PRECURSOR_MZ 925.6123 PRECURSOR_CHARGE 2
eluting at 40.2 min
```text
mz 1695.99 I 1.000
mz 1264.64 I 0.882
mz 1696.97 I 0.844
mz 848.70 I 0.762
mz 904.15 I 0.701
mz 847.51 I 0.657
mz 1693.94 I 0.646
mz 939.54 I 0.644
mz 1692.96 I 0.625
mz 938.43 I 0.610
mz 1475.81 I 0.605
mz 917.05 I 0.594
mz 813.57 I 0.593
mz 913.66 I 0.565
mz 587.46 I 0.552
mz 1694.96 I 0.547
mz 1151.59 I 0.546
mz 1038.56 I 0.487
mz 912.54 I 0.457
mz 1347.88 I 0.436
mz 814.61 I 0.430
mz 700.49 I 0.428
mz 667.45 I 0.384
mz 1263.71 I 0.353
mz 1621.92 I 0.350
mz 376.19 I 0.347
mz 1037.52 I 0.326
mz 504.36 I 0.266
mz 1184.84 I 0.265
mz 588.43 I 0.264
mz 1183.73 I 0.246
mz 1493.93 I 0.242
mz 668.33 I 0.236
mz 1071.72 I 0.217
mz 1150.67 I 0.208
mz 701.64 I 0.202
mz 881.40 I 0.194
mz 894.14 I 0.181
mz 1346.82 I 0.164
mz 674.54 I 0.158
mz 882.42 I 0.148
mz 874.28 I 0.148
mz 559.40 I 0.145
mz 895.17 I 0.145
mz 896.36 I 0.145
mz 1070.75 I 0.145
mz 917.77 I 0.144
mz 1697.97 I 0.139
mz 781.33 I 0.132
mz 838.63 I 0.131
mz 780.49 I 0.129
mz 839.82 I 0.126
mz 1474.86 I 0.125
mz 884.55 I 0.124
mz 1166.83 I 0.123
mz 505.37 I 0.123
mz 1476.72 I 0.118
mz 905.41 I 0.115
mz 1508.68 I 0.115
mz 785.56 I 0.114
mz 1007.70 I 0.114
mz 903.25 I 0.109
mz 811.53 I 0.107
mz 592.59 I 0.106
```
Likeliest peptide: (+229.16)-K(+229.16)LLVGTLYQK(+229.16) (very strong, 99%)
Chemical formula: C79[13C]12H155N16[15N]3O20 | Precursor error: +4.9 ppm | Cleavages seen: 9 of 9 | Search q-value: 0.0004 | Taxon: Mus musculus | Precursor neutral mass: 1849.210 Da | Order taken from the database: none
Labelled peaks: 376.19 -> y1, 504.36 -> y2, 559.40 -> a1, 587.46 -> b1, 588.43 -> b1 isotope, 592.59 -> b7^2, 667.45 -> y3, 700.49 -> b2, 701.64 -> b2 isotope, 780.49 -> y4, 785.56 -> a3, 813.57 -> b3, 881.40 -> y5, 884.55 -> a4, 912.54 -> b4, 938.43 -> y6, 1037.52 -> y7, 1070.75 -> b6, 1150.67 -> y8, 1166.83 -> b7-NH3, 1183.73 -> b7, 1263.71 -> y9, 1346.82 -> b8, 1474.86 -> b9

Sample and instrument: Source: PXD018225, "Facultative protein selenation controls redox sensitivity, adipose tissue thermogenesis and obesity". The sample is from Mus musculus. Digestion protease: trypsin. Acquisition details: instrument LTQ Orbitrap Velos, fragmentation CID. Fragment tolerance: 0.5 m/z.